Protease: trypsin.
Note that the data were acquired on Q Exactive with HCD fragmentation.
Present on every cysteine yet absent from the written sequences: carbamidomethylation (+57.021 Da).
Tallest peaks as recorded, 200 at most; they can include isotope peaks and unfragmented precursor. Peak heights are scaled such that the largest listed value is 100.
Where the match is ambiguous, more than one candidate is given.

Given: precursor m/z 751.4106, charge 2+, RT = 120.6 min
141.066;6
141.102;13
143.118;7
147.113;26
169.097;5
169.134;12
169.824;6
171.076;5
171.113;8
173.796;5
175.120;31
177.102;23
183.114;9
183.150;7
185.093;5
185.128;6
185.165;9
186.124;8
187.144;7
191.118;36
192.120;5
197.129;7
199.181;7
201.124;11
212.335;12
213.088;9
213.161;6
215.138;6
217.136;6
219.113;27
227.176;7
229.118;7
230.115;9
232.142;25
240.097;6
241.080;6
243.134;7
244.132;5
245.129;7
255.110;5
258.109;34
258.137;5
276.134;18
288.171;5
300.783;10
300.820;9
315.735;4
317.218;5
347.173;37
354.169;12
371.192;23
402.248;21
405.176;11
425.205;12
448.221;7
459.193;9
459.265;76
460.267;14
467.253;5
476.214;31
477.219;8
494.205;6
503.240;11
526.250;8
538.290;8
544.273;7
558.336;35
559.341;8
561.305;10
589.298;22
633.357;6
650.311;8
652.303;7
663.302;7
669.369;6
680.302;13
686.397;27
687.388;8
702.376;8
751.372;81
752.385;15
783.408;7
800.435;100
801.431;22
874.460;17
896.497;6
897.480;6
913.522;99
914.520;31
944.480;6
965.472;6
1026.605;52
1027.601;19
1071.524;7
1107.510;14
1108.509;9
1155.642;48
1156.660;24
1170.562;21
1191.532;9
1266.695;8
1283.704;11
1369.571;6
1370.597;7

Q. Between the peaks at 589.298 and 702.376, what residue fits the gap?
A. The step is 113.078; leucine or isoleucine (L/I) has residue mass 113.084 and matches it.

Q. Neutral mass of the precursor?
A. Using (m/z − 1.00728) × 2, the mass is 1500.807 Da.

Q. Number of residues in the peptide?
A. The peptide has 14 residues.

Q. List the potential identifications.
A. {"AFQELLNQVGGLGR": "secure, 99%"}

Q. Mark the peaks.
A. {"175.120": "y1", "232.142": "y2", "402.248": "y4", "459.265": "y5", "558.336": "y6", "686.397": "y7", "800.435": "y8", "913.522": "y9", "1026.605": "y10", "1155.642": "y11", "1283.704": "y12", "219.113": "b2", "347.173": "b3", "476.214": "b4", "589.298": "b5", "702.376": "b6", "944.480": "b8", "669.369": "y7-NH3", "783.408": "y8-NH3", "896.497": "y9-NH3", "1266.695": "y12-NH3", "633.357": "y12-H2O 2+", "459.193": "b4-NH3", "191.118": "a2", "448.221": "a4", "561.305": "a5", "143.118": "int(GL-CO)", "171.113": "int(GL)", "199.181": "int(LL-CO)", "215.138": "int(EL-CO)", "227.176": "int(LL)", "230.115": "int(QE-CO)", "240.097": "int(QE-H2O)", "243.134": "int(EL)", "258.109": "int(QE)", "276.134": "int(FQ)", "371.192": "int(QEL)", "405.176": "int(FQE)", "192.120": "a2 iso1", "460.267": "y5 iso1", "477.219": "b4 iso1", "559.341": "y6 iso1", "801.431": "y8 iso1", "914.520": "y9 iso1", "1027.601": "y10 iso1"}

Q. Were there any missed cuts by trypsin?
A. Count: 0.

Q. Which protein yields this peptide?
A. Integral membrane transport protein UST4r (Ust4r, A0A8I6ANT8), residues 2 to 15.